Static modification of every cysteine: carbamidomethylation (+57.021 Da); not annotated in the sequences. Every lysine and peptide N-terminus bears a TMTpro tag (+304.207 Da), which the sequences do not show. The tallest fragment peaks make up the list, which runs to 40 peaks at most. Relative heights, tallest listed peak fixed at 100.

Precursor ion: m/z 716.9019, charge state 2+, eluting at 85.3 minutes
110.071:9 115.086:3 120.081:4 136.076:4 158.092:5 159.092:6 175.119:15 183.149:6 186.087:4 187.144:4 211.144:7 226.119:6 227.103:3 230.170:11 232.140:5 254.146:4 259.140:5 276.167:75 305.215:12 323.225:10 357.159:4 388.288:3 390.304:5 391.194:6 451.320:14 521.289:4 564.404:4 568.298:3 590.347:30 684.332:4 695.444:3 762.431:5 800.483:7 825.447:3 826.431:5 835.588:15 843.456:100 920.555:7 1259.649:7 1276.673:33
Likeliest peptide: LGDPLLEDTR
Probability: 99%
Runners-up: none close
Modifications: only the fixed ones
Calculated mass: 1431.7894 Da
Error: -0.1 ppm
Bonds covered: 5 of 9
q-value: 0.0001
Protein match: 4-trimethylaminobutyraldehyde dehydrogenase (Aldh9a1, Q9JLJ2)
Position in protein: 317-326
Order not fixed by the main ion series: L1-D3, P4-L5, L6-E7
Annotated peaks: 158.092 y1-NH3, 175.119 y1, 183.149 PL-CO internal, 211.144 PL internal, 259.140 y2-NH3, 276.167 y2, 305.215 tag ion, 390.304 a1, 391.194 y3, 568.298 PLLED internal, 590.347 b3, 800.483 b5, 825.447 y7-H2O, 826.431 y7-NH3, 843.456 y7

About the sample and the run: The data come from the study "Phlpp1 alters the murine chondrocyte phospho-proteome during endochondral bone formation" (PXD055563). organism=Mus musculus. Sample details: material: chondrocytes; extract: total protein (unenriched); fraction: 08. The peptides come from proteins digested with trypsin. MS used: Orbitrap Fusion Lumos.